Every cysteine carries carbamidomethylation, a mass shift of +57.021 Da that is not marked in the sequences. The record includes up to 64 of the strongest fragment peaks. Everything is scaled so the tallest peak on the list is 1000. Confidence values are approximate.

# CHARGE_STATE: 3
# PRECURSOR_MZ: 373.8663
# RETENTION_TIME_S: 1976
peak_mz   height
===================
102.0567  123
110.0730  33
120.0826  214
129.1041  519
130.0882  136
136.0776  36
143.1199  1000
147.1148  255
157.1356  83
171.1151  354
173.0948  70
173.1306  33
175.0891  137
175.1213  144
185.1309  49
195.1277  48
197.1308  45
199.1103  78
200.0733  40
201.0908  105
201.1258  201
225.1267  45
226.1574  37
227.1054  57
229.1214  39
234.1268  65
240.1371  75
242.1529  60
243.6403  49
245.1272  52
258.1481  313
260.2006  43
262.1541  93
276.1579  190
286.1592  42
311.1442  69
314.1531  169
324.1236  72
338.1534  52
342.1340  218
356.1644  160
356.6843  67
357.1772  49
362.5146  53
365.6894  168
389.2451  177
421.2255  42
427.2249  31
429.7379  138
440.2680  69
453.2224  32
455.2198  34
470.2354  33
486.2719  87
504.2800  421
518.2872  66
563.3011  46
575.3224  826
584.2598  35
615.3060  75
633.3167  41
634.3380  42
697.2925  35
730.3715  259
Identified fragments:
mz,ion
147.11,y1+
276.16,y2+
389.25,y3+
195.13,y3++
633.32,y5+
730.37,y6+
365.69,y6++
429.74,y7++
129.10,y1-H2O+
130.09,y1-NH3+
258.15,y2-H2O+
615.31,y5-H2O+
356.68,y6-H2O++
357.18,y6-NH3++
421.23,y7-NH3++
234.13,a2+
324.12,int PED-H2O
342.13,int PED
455.22,int PEDI
584.26,int PEDIE
102.06,E immonium
120.08,F immonium
Candidates, best first:
- NFKPEDIEK, secure
Theoretical neutral mass: 1118.5608 Da; Share of listed intensity explained: 38%; Cleavages seen: 6 of 8; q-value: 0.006; Taxon: Carnobacterium maltaromaticum; Order not fixed by the main ion series: N1-F2, E5-D6

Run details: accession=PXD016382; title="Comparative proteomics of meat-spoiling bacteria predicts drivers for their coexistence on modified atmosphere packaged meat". Recorded for this sample: material: bacterial cells; medium: meat simulation medium; time: exponential growth phase. Proteins were digested with trypsin. Fragmentation by HCD; spectra measured on Q Exactive HF-X.